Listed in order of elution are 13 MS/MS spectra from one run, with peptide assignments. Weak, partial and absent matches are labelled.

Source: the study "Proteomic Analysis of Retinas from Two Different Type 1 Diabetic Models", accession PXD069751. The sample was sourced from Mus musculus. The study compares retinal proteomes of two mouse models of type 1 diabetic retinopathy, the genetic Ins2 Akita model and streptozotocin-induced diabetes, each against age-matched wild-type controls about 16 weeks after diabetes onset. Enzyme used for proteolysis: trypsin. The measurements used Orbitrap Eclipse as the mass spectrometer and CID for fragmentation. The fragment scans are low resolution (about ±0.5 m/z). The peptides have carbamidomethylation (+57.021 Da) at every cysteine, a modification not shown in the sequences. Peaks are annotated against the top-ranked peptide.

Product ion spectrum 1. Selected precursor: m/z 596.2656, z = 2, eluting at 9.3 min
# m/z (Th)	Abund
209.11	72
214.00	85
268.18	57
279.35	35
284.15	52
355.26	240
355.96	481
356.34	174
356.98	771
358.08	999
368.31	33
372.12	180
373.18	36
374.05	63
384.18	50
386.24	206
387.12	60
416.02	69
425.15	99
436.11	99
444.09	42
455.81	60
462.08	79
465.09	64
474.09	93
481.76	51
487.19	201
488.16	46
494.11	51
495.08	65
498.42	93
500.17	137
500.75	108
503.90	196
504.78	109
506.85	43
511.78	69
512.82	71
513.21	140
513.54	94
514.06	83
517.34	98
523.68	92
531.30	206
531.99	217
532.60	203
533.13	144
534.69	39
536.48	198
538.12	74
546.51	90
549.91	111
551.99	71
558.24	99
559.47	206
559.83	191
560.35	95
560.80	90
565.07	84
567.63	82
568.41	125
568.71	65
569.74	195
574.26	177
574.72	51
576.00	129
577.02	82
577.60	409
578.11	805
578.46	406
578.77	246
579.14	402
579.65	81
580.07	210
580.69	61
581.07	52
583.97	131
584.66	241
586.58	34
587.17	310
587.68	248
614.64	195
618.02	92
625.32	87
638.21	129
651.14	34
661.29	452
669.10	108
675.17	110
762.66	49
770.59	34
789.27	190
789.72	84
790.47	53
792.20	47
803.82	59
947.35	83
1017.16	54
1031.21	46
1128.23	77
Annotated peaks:
368.31 y3-H2O
386.24 y3
387.12 y3 iso1
487.19 y4
488.16 y4 iso1
513.21 b5-H2O
531.30 b5
531.99 y10(2+)
574.26 y5
587.17 parent-H2O(2+)
661.29 y6
789.27 y7 or b8-NH3
947.35 y9
Top candidate: EDSAQSSTPNR
Certainty: 0.99
Alternatives: n/a
Elemental formula: C45H74N16O22
Observed mass: 1190.517 Da

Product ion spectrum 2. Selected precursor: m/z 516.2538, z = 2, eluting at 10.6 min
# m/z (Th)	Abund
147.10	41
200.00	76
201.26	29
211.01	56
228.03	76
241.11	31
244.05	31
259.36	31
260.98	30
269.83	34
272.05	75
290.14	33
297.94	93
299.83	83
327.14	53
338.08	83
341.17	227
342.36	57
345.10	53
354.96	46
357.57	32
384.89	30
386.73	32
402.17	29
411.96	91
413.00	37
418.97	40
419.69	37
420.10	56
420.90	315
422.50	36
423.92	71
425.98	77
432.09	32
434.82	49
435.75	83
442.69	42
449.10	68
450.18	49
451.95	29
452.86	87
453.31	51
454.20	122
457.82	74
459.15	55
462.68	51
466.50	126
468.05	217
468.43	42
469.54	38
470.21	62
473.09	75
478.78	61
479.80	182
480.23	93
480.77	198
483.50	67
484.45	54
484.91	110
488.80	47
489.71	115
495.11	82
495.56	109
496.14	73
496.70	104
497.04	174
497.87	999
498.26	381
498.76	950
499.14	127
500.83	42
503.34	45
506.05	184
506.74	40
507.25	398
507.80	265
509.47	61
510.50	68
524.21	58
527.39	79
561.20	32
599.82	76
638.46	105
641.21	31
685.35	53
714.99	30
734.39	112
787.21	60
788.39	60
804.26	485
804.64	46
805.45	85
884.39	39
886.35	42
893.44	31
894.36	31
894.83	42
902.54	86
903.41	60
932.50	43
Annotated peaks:
147.10 y1
228.03 b2
244.05 y2
507.25 parent-H2O(2+)
804.26 y7
932.50 y8
Top candidate: VQDNTETPK
Certainty: 0.55
Alternatives: n/a
Observed mass: 1030.493 Da

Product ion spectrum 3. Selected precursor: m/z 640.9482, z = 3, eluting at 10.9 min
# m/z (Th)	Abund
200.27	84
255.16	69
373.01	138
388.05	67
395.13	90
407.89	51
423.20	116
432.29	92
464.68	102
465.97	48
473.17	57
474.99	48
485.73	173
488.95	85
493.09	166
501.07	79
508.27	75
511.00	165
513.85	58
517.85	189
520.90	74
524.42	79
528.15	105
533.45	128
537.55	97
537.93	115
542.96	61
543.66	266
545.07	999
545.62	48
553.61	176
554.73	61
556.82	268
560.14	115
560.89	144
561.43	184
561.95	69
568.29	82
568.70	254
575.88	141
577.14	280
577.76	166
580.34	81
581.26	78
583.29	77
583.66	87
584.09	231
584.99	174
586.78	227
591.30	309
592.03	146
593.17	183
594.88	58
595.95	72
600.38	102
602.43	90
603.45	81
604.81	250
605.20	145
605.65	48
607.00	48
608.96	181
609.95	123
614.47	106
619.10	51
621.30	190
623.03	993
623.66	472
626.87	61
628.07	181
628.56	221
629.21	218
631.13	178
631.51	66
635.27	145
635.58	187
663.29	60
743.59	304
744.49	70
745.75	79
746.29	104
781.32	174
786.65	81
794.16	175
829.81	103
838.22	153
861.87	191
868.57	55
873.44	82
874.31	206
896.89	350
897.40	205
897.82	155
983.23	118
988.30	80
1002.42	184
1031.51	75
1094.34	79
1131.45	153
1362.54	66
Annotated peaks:
200.27 b2
373.01 b7(2+)
432.29 y4
501.07 b5
621.30 b11-H2O(2+)
629.21 b6
635.27 parent-H2O(3+)
838.22 b15(2+)
873.44 b8
896.89 y16(2+)
1002.42 b9
1031.51 y9-NH3
1131.45 b10
Top candidate: KADGEQDEEEKDDGEVK
Certainty: 0.60
Alternatives: n/a
Observed mass: 1919.823 Da

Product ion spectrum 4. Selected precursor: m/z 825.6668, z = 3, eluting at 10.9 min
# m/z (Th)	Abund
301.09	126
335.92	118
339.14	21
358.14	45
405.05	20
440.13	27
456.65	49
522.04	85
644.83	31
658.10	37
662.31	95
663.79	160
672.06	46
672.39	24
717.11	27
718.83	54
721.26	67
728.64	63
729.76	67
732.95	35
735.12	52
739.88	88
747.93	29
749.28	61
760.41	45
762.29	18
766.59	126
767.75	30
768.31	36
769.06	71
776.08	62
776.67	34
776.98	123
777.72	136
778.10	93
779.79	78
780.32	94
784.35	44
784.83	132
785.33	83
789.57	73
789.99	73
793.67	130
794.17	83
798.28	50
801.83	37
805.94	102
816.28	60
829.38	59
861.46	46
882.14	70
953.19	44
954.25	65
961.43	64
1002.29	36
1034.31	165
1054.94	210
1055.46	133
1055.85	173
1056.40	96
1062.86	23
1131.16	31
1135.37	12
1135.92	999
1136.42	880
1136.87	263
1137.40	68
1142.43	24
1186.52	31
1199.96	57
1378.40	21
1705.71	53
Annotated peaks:
301.09 b2
662.31 b11(2+)
1034.31 b18(2+)
Top candidate: HYAQYDADDDEVSSTPSWNSTS
Certainty: 0.55
Alternatives: n/a
Observed mass: 2473.979 Da

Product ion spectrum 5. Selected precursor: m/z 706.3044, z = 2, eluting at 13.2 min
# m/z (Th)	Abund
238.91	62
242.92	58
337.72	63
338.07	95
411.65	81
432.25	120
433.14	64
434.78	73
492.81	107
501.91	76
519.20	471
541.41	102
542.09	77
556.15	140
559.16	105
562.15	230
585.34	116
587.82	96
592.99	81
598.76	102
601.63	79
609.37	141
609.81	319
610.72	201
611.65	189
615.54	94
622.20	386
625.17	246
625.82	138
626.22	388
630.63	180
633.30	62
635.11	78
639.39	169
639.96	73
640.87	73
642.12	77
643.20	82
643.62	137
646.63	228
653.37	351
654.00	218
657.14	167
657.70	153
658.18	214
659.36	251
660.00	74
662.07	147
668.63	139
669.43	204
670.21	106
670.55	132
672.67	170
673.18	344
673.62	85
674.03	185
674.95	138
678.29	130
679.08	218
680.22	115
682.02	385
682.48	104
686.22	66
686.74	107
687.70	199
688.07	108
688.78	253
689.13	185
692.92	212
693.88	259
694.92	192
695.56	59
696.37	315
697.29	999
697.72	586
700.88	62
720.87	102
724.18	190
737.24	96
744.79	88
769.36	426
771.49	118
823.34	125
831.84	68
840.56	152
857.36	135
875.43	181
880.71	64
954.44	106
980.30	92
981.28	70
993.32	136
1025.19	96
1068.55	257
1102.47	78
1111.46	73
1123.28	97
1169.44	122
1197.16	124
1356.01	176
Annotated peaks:
432.25 y3
519.20 y4
598.76 y10(2+)
625.17 b6-H2O
626.22 b6-NH3
643.20 b6
682.02 y5
697.29 parent-H2O(2+)
769.36 y6
823.34 y7-NH3
840.56 y7
875.43 b8-H2O
954.44 y8
980.30 b9
981.28 b9 iso1
1068.55 y9
Top candidate: SQQNNASYSCPR
Certainty: 0.98
Alternatives: n/a
Elemental formula: C55H86N20O22S
Observed mass: 1410.594 Da

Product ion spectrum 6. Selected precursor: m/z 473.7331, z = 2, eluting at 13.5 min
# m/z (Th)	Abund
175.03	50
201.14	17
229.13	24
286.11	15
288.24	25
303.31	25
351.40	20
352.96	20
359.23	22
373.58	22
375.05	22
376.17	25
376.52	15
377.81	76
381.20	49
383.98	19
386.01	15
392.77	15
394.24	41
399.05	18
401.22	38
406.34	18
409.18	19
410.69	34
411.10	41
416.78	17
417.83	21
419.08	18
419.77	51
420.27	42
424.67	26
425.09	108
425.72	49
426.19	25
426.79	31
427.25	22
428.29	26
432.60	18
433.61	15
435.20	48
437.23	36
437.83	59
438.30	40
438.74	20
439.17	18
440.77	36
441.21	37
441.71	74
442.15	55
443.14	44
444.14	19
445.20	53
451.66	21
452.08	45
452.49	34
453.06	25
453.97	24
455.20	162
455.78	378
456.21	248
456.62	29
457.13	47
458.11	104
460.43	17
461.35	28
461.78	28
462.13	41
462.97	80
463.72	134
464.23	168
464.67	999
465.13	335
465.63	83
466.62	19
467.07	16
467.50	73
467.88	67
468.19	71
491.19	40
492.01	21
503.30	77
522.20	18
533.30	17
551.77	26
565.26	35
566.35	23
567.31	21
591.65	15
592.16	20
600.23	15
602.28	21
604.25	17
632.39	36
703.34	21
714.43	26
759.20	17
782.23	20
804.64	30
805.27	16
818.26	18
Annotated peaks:
175.03 y1
303.31 y2
464.67 parent-H2O(2+)
632.39 y5
703.34 y6
Top candidate: QDAESLQR
Certainty: 0.70
Alternatives: n/a
Observed mass: 945.452 Da

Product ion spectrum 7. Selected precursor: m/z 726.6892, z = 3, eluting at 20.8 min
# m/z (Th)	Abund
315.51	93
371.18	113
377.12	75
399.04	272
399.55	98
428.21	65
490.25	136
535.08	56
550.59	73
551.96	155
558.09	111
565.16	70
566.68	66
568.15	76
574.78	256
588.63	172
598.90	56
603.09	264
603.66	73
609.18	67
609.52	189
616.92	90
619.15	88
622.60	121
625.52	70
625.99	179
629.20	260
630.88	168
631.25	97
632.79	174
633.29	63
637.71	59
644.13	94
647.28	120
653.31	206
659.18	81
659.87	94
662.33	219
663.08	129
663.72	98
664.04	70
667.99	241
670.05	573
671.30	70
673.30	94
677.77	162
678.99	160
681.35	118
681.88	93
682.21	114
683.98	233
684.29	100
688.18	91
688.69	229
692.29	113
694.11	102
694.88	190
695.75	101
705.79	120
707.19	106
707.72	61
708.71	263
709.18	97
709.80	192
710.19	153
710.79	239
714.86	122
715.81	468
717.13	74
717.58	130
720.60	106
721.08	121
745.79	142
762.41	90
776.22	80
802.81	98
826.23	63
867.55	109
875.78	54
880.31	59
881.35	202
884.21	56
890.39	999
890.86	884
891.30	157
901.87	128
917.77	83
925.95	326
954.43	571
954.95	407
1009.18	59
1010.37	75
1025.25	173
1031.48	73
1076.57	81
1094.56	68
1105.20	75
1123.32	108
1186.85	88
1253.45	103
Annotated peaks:
399.55 b6
622.60 b9-H2O
647.28 b17(2+)
688.69 y8
721.08 parent-H2O(3+)
890.39 y21(2+)
925.95 y22(2+)
954.43 y23(2+)
1186.85 y14
Top candidate: GAAAGAPSGSGAHGVSGVVGGGSAPDK
Certainty: 0.90
Alternatives: n/a
Elemental formula: C89H144N30O34
Observed mass: 2177.046 Da

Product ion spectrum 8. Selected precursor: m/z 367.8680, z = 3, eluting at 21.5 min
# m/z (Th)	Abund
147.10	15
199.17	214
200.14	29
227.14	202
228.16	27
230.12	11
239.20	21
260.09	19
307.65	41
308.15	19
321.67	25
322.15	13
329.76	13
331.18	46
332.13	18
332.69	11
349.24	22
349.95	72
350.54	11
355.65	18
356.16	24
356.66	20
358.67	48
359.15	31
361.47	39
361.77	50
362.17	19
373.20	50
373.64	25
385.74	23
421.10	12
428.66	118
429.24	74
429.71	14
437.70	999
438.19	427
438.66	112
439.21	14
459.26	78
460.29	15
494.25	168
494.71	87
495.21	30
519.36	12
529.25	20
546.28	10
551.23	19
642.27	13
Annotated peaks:
199.17 a2
227.14 b2
321.67 b6(2+)
356.16 b3
373.20 y6(2+)
428.66 y7-H2O(2+)
437.70 y7(2+)
459.26 y3
460.29 y3 iso1
494.25 y8(2+)
Top candidate: LLEAQSHFR via the M+1 peak
Certainty: 0.85
Alternatives: n/a
Elemental formula: C49H77N15O14
Observed mass: 1100.582 Da (M+1 peak)

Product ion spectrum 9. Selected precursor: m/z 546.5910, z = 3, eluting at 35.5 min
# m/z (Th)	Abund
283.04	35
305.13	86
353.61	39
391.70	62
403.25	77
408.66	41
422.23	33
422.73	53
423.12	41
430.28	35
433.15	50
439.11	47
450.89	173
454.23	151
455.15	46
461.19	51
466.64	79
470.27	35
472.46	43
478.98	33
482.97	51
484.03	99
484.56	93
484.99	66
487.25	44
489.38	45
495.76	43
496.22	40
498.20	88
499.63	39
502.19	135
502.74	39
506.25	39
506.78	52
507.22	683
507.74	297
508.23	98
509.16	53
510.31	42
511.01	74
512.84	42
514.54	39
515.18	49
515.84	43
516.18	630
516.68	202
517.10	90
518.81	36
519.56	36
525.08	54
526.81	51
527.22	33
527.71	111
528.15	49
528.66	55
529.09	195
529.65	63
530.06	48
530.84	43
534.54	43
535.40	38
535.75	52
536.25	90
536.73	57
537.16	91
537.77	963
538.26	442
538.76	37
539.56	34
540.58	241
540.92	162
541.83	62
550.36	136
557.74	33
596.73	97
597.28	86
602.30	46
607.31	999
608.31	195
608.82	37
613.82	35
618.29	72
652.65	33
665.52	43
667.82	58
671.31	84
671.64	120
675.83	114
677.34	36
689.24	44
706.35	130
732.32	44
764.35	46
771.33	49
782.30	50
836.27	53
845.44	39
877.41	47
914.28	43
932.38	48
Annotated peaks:
403.25 y3
454.23 b4-NH3
455.15 b4-NH3 iso1
507.22 b9-H2O(2+)
516.18 b9(2+)
540.92 parent-H2O(3+)
550.36 y4
602.30 b5
607.31 y5
608.31 y5 iso1
706.35 y6
845.44 b7
932.38 b8
Top candidate: IENNMDQSVGFVER
Certainty: 0.99
Alternatives: n/a
Elemental formula: C68H108N20O25S
Observed mass: 1636.751 Da

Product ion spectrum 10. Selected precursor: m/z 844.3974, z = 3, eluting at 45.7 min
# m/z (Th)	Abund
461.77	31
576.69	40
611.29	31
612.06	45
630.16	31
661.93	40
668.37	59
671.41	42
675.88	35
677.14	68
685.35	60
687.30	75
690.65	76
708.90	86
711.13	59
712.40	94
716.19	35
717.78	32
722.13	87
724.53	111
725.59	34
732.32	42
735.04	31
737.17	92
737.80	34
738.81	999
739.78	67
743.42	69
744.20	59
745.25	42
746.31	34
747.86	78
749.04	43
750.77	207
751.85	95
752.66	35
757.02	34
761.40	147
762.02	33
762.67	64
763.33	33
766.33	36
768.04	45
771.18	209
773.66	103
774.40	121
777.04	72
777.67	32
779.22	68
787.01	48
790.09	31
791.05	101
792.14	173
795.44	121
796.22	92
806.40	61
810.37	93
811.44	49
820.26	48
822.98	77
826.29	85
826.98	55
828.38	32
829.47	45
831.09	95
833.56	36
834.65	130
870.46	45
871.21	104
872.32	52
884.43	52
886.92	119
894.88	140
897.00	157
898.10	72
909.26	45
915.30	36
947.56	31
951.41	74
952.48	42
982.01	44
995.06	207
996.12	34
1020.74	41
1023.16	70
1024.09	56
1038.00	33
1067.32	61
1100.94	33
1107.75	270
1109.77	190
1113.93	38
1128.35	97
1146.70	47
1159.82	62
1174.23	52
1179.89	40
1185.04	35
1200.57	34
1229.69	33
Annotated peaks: no ion series assigned
Top candidate: no confident match
Observed mass: 2530.170 Da

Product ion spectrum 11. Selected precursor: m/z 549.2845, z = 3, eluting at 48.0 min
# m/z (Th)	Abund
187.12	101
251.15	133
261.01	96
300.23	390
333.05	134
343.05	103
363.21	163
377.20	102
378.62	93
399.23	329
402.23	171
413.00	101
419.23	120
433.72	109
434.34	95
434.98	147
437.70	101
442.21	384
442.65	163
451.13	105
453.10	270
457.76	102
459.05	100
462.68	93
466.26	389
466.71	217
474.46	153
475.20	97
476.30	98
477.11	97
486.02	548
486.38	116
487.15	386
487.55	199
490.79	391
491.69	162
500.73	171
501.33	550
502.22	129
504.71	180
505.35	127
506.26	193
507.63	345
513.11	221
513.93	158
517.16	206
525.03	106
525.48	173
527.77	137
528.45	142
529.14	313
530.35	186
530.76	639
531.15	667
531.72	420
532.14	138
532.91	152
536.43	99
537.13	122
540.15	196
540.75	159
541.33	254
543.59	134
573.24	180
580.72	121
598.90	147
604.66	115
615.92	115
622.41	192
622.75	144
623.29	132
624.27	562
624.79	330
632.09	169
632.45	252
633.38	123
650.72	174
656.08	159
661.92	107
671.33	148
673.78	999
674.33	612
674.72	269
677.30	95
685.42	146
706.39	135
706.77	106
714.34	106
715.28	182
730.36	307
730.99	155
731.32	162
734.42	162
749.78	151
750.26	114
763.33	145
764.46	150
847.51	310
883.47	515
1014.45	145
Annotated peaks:
187.12 b2
300.23 b3
399.23 b4
402.23 y3
442.21 b9(2+)
466.26 y8(2+)
501.33 y4
502.22 y4 iso1
507.63 b10(2+)
530.76 y9(2+)
573.24 b11(2+)
580.72 y10(2+)
624.27 y11(2+)
632.45 y5
633.38 y5 iso1
673.78 y12(2+)
715.28 b7
730.36 y13(2+)
763.33 y6
883.47 b9
1014.45 b10
Top candidate: DAIVSTQPAMMVNLR
Certainty: 0.99
Alternatives: n/a
Elemental formula: C69H120N20O22S2
Observed mass: 1644.832 Da

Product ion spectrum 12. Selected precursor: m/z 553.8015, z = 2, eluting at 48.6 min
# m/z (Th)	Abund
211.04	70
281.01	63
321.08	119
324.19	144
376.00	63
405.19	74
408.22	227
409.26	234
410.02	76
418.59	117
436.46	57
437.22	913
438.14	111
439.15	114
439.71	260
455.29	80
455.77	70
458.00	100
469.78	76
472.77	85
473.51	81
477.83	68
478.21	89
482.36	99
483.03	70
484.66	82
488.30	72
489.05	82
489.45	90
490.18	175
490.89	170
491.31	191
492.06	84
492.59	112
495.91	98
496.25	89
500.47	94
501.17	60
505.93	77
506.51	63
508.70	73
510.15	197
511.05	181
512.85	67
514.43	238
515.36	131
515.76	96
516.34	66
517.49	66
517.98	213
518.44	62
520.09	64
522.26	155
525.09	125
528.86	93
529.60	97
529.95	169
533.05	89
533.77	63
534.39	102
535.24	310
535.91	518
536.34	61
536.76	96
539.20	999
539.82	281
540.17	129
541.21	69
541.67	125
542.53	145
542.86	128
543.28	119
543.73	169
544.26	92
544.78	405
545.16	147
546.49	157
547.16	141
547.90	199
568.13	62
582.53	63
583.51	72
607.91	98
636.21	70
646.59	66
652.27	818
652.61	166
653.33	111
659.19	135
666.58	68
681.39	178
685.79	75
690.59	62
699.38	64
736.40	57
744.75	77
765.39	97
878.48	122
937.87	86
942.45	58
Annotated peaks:
408.22 y4-H2O
522.26 y5-NH3
539.20 y5
544.78 parent-H2O(2+)
568.13 b7
681.39 b8
Top candidate: GDIGPAGLPGPR
Certainty: 0.90
Alternatives: n/a
Elemental formula: C48H79N15O15
Observed mass: 1105.588 Da

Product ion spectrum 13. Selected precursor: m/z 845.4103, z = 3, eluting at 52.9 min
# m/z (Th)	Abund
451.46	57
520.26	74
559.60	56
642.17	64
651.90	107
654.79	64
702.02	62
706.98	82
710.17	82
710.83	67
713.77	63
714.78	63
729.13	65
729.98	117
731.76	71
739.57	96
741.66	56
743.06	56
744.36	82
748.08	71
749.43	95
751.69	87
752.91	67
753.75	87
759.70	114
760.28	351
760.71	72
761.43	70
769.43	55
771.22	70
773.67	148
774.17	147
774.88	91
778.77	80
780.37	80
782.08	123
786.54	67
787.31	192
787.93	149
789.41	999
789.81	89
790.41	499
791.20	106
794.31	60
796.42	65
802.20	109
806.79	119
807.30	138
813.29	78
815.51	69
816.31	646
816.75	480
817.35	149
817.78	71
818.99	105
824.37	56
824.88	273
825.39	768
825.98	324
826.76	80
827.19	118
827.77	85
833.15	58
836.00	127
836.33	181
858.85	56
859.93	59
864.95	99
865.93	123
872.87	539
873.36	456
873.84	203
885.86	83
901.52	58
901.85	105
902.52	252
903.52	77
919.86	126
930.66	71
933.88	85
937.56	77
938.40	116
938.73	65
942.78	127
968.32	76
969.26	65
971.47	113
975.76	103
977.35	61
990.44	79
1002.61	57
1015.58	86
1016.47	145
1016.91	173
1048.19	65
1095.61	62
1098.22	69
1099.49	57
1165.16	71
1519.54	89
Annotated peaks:
520.26 y4
710.17 b12(2+)
760.28 b13(2+)
789.41 y7
807.30 b14-H2O(2+)
816.31 b14(2+)
872.87 b15(2+)
902.52 y8
903.52 y8 iso1
1015.58 y9
1016.47 y18(2+)
Top candidate: MENQSENNDIDEVIIPTAPLYK via the M+1 peak
Certainty: 0.85
Alternatives: n/a
Elemental formula: C109H173N27O40S
Observed mass: 2533.209 Da (M+1 peak)